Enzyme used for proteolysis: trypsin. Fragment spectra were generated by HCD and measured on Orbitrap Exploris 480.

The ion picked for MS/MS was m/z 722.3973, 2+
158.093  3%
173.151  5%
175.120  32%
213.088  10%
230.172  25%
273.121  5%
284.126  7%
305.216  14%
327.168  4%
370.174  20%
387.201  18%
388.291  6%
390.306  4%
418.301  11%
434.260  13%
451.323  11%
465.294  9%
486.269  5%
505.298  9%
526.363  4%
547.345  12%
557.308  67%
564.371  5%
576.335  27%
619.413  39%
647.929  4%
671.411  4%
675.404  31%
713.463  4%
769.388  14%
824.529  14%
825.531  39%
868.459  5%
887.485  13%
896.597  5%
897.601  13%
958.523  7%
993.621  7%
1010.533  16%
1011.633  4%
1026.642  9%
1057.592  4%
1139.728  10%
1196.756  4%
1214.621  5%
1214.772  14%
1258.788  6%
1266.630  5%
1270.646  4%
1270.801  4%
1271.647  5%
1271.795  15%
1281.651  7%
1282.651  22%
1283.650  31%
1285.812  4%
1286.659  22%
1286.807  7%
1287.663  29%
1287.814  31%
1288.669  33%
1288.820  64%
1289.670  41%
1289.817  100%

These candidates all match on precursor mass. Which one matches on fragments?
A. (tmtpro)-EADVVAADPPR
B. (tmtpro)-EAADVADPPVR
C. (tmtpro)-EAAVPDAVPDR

The answer is C, (tmtpro)-EAAVPDAVPDR. Totals of matched b and y ions: 4 for A, 6 for B and 14 for C.

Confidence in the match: 99%
Explained peaks: 158.09 (y1-NH3) | 175.12 (y1) | 273.12 (y2-NH3) | 284.13 (internal-PDA) | 305.22 (whole tag) | 370.17 (y3-NH3) | 387.20 (y3) | 434.26 (b1) | 486.27 (y4) | 505.30 (b2) | 557.31 (y5) | 576.34 (b3) | 675.40 (b4) | 769.39 (y7) | 868.46 (y8) | 887.49 (b6) | 958.52 (b7) | 1010.53 (y10) | 1057.59 (b8)